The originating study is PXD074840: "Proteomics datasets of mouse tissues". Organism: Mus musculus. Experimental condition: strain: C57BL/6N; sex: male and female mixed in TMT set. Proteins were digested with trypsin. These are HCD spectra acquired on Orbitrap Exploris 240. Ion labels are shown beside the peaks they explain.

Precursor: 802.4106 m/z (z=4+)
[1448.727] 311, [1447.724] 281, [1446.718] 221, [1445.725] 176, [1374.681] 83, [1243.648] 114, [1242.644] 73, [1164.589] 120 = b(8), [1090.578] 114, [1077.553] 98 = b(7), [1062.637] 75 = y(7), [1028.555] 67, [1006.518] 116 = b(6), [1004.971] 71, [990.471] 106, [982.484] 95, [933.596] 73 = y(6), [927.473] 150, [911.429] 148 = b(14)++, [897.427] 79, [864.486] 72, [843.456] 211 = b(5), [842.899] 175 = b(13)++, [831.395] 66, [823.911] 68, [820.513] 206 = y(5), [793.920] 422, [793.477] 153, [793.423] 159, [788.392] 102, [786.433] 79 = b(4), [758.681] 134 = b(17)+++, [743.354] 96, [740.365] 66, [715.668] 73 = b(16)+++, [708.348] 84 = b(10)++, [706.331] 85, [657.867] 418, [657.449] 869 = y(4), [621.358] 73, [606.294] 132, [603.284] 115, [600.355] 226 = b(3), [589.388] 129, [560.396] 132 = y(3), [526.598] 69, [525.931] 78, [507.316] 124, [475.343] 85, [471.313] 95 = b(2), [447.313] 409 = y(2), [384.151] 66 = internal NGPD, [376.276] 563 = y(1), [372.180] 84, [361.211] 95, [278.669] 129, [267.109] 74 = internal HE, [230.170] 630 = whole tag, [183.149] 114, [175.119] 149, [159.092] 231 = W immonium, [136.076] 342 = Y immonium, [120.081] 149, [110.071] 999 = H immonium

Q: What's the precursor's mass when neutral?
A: With 1.00728 as the proton mass, (m/z − 1.00728) × 4 = 3205.613 Da.

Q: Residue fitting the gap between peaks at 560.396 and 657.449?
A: A gap of 97.053 fits proline (P), residue mass 97.053.

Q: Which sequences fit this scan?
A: (+42.01)-AK(+229.16)EWGYASHNGPDHWHELYPIAK(+229.16)
Posterior probability: 99%